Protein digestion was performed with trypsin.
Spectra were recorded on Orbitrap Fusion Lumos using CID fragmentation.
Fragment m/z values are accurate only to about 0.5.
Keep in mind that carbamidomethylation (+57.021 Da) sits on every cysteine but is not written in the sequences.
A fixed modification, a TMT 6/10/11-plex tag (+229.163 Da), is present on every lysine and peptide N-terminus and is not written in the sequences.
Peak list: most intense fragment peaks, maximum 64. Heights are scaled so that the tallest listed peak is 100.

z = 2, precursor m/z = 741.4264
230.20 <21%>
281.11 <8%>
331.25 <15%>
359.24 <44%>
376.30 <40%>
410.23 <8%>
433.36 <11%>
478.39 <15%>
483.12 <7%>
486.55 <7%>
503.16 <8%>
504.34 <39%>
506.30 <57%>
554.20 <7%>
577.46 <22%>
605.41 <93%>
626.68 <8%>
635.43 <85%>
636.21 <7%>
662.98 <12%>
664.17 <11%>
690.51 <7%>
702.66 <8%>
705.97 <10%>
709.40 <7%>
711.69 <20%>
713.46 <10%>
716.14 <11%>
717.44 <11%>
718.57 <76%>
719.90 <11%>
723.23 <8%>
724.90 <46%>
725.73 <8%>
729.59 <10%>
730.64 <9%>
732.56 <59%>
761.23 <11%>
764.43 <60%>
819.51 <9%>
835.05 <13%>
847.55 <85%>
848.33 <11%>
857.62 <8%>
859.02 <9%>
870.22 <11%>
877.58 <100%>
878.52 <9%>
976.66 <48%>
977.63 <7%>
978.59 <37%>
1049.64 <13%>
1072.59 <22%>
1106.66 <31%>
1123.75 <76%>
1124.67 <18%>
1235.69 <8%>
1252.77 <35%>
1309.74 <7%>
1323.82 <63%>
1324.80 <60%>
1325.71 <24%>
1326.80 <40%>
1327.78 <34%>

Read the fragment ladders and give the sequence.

The precursor at m/z 741.4264 with charge 2+ has a neutral mass of 1480.838 Da.

For the y series, read from the C-terminus and start from water plus a proton (19.018):
y1 376.30: +357.28 = K(+229.16)
y2 504.34: +128.04 = Q
y3 635.43: +131.09 = M
y4 764.43: +129.00 = E
y5 877.58: +113.15 = L/I
y6 976.66: +99.08 = V
y7 1123.75: +147.09 = F
Taking the last y ion from MH+ leaves 358.10 = E with the terminal +229.16

b ladder, starting at 1.007 for a proton, read from the N-terminus:
b1 359.24: +358.23 = E with the terminal +229.16
b2 506.30: +147.06 = F
b3 605.41: +99.11 = V
b4 718.57: +113.16 = L/I
b5 847.55: +128.98 = E
b6 978.59: +131.04 = M
b7 1106.66: +128.07 = Q
Last b ion to MH+ minus water: 357.17 = K(+229.16)

Calculated mass 1480.837 Da; matched peptide EFVLEMQK. Caveat: nothing in these steps tells L from I.

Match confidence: secure
What each peak is: a(1)+ = 331.25; b(1)+ = 359.24; y(1)+ = 376.30; a(2)+ = 478.39; y(2)+ = 504.34; b(2)+ = 506.30; a(3)+ = 577.46; b(3)+ = 605.41; y(3)+ = 635.43; a(4)+ = 690.51; b(4)+ = 718.57; precursor-H2O++ = 732.56; y(4)+ = 764.43; a(5)+ = 819.51; b(5)+ = 847.55; y(5)+ = 877.58; y(5)+ isotope = 878.52; y(6)+ = 976.66; y(6)+ isotope = 977.63; b(6)+ = 978.59; b(7)+ = 1106.66; y(7)+ = 1123.75; y(7)+ isotope = 1124.67